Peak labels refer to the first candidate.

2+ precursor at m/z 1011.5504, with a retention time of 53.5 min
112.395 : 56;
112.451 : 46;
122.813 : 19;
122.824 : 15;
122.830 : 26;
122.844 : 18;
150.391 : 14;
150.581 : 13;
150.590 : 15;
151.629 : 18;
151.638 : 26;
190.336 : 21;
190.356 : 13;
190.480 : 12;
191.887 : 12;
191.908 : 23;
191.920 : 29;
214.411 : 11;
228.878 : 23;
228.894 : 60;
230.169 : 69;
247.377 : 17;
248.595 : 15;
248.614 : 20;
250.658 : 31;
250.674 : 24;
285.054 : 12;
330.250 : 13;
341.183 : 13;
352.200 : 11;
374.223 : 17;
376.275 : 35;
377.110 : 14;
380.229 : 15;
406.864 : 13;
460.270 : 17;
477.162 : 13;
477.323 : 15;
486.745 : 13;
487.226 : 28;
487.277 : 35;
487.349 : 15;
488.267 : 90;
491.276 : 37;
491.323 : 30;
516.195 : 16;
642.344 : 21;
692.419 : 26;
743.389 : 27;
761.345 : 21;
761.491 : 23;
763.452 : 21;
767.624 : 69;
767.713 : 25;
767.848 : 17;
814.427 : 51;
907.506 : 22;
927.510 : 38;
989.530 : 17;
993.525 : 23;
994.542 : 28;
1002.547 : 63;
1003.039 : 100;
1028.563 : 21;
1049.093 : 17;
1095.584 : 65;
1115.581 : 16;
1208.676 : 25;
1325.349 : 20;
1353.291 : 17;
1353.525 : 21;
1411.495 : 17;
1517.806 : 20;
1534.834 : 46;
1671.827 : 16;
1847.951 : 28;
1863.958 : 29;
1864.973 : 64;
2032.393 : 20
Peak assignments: 376.275 [y1 +K(+229.16)], 477.323 [y2 +T], 692.419 [y4 +NT], 763.452 [y5 +A], 907.506 [y7 +GS], 994.542 [y8 +S], 1095.584 [y9 +T], 1208.676 [y10 +I], 1534.834 [y14], 374.223 [b2 +(+229.16)-GS], 488.267 [b3 +N], 642.344 [b5 +PG], 743.389 [b6 +T], 814.427 [b7 +A], 927.510 [b8 +I], 1028.563 [b9 +T], 1115.581 [b10 +S], 1517.806 [y14-NH3], 460.270 [a3], 1002.547 [precursor-H2O(2+)], 1003.039 [precursor-NH3(2+)], 230.169 [tag ion]
Hits: {"(+229.16)-GSNPGTAITSGSANTTK(+229.16)": "99%"}
Modifications: a TMT 6/10/11-plex tag on the N-terminus and a TMT 6/10/11-plex tag on K17; Theoretical neutral mass: 2021.0795 Da; Mass error: +3.3 ppm; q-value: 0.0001; Measured neutral mass: 2021.086 Da

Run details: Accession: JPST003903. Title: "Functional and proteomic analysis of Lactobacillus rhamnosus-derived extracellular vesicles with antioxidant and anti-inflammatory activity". Taxonomy: Lacticaseibacillus rhamnosus. Recorded for this sample: strain: BS-Pro-8 (KCTC 15876BP); material: bacterial vesicles (extracellular vesicles and cell-derived vesicles, pooled); method: TMT 6-plex, nano-LC C18, Orbitrap Exploris 480; tmt channels: extracellular vesicles and cell-derived vesicles. Digestion of the proteins employed trypsin. Frag. method: HCD.